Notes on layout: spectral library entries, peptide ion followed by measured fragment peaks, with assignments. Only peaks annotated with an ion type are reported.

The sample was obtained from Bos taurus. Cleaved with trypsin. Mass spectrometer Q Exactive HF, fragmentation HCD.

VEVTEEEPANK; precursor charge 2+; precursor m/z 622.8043
1016.491 , 12 y9
917.422 , 15 y8
687.319 , 100 b6
669.306 , 4 b6-H2O
541.266 , 6 y5-NH3
429.245 , 22 y4
412.216 , 4 y4-NH3
261.155 , 5 y2
229.118 , 34 b2
201.123 , 23 a2
147.111 , 6 y1
129.102 , 28 y1-H2O
Chance of being right: 0.99

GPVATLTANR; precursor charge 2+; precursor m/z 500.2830
845.482 , 32 y8
827.477 , 9 y8-H2O
746.413 , 100 y7
728.399 , 14 y7-H2O
711.402 , 9 b8
675.376 , 69 y6
574.328 , 29 y5
461.248 , 28 y4
360.198 , 10 y3
325.187 , 9 b4
254.149 , 24 b3
226.154 , 19 a3
175.119 , 61 y1
158.092 , 11 y1-NH3
155.082 , 87 b2
127.087 , 34 a2
Chance of being right: 0.99